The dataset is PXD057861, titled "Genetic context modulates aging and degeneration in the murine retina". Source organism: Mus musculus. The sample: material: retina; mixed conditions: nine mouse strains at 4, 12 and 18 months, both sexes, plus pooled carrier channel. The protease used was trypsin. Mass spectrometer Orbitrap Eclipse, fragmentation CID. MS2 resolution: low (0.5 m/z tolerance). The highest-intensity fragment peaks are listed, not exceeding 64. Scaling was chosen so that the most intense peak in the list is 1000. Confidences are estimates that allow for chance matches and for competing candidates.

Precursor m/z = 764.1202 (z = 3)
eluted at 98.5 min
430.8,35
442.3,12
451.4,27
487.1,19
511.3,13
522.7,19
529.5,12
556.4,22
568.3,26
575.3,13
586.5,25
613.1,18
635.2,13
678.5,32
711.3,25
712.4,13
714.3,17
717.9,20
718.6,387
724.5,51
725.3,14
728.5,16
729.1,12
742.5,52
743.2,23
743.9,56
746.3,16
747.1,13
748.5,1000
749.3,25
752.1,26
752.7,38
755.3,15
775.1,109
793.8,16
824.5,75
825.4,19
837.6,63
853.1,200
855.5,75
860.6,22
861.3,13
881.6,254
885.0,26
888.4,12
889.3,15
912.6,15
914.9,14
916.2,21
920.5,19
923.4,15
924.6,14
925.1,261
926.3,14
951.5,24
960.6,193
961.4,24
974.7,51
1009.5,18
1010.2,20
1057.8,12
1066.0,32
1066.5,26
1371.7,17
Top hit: GVTIASGGVLPNIHPELLAK[TMTpro]
Chance of being right: 99%
PTMs: a TMTpro tag on K20; Calculated monoisotopic mass: 2289.3381 Da; Mass error: +0.3 ppm; Share of listed intensity explained: 79%; Cleavages seen: 14 of 19; Protein: Core histone macro-H2A.1 (Macroh2a1, Q9QZQ8); Neutral mass: 2289.339 Da; Stretches of unproven order: G1-T3, P11-N12, P15-E16
Labelled peaks: [(451.4, "y1"), (556.4, "y7++"), (568.3, "b7-H2O"), (586.5, "b7"), (678.5, "y17+++"), (718.6, "y10++"), (724.5, "b9-H2O"), (725.3, "b9-H2O 13C"), (742.5, "b9"), (748.5, "y4"), (749.3, "y4 13C"), (775.1, "y11++"), (824.5, "y12++"), (853.1, "y13++"), (855.5, "b10"), (860.6, "y5-NH3"), (881.6, "y14++"), (885.0, "b18++"), (916.2, "y15-H2O++"), (925.1, "y15++"), (951.5, "y16-H2O++"), (960.6, "y16++"), (974.7, "y6"), (1066.5, "b12")]